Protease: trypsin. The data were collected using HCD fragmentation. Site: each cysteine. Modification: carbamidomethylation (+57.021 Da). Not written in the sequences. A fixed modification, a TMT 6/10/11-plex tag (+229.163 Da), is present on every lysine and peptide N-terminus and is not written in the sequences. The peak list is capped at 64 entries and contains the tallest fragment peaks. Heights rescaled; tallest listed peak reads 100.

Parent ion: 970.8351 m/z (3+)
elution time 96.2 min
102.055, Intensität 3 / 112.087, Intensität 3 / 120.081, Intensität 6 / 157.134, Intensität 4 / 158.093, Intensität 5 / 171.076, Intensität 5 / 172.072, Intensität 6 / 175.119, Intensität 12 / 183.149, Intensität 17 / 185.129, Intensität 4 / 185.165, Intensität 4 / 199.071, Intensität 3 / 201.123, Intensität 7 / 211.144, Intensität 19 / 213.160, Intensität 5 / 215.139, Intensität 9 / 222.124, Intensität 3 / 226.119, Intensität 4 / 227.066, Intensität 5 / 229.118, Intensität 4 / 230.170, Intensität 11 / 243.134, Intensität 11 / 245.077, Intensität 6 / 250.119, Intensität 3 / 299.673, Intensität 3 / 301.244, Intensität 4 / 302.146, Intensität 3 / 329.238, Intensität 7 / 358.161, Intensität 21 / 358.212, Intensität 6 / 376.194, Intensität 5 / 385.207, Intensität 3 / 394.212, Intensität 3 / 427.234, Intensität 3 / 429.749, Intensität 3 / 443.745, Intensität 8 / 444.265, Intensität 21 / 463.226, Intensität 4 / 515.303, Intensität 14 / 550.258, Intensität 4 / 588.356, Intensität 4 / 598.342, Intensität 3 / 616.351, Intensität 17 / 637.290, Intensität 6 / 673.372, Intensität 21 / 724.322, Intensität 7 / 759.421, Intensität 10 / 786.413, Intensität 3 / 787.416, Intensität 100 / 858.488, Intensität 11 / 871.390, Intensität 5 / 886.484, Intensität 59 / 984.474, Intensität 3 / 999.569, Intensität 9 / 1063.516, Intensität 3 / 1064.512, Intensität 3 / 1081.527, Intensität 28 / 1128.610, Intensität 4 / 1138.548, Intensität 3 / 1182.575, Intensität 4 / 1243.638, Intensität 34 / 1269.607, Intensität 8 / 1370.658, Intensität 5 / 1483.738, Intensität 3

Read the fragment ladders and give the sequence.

Given a precursor m/z of 970.8351 and a charge of 3+, the neutral mass equals 2909.483 Da.

With water plus a proton (19.018) as the starting point, the y ladder from the C-terminus reads:
y1 175.119: +156.101 = R
y? 376.194: +201.075 = possibly N + S (order not shown)
y? 463.226: +87.032 = S
y? 550.258: +87.032 = S
y? 637.290: +87.032 = S
y? 724.322: +87.032 = S
y? 871.390: +147.068 = F
y? 984.474: +113.084 = L/I
y? 1081.527: +97.053 = P
y? 1182.575: +101.048 = T
y? 1269.607: +87.032 = S
y? 1370.658: +101.051 = T
y? 1483.738: +113.080 = L/I
Remainder from the last y ion to MH+: 1426.75 = an unresolved gap

For the b series, read from the N-terminus and start from a proton (1.007):
b1 329.238: +328.231 = V with the terminal +229.16
b2 444.265: +115.027 = D
b3 515.303: +71.038 = A
b4 616.351: +101.048 = T
b5 673.372: +57.021 = G
b6 787.416: +114.044 = N
b7 886.484: +99.068 = V
b8 999.569: +113.085 = L/I
b9 1128.610: +129.041 = E
b10 1243.638: +115.028 = D

Joining the ladders at b 1243.638 and y 1483.738: 184.12 = possibly A + L/I (order not shown)

Combined: VDATGNVLED[184.12]LTSTPLFSSSS[201.075]R. These steps give only the mass of each gap. Leu and Ile weigh the same, so both are written L.

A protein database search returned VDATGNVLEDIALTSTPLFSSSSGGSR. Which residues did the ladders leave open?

- IA: calculated 184.121, observed 184.12
- GGS: calculated 201.075, observed 201.075
Total: 2909.482 Da calculated, 2909.483 Da from the precursor.

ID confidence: firm
Peak annotations:
102.055 imm. E
112.087 imm. R-NH3
120.081 imm. F
157.134 int(IA-CO)
158.093 y1-NH3
172.072 int(GN)
175.119 y1
183.149 int(PL-CO)
185.129 int(IA)
185.165 int(VL-CO)
201.123 int(DI-CO)
211.144 int(PL)
213.160 int(VL)
215.139 int(LT)
227.066 int(ED-H2O)
229.118 int(DI)
230.170 cleaved tag
243.134 int(LE)
245.077 int(ED)
301.244 a1
302.146 y3-NH3
329.238 b1
358.161 int(LED)
358.212 int(PLF)
376.194 y4
444.265 b2
463.226 y5
515.303 b3
550.258 y6
588.356 a4
598.342 b4-H2O
616.351 b4
637.290 y7
673.372 b5
724.322 y8
759.421 a6
787.416 b6
858.488 a7
871.390 y9
886.484 b7
984.474 y10
999.569 b8
1063.516 y11-H2O
1064.512 y11-H2O 13C
1081.527 y11
1128.610 b9
1182.575 y12
1243.638 b10
1269.607 y13
1370.658 y14
1483.738 y15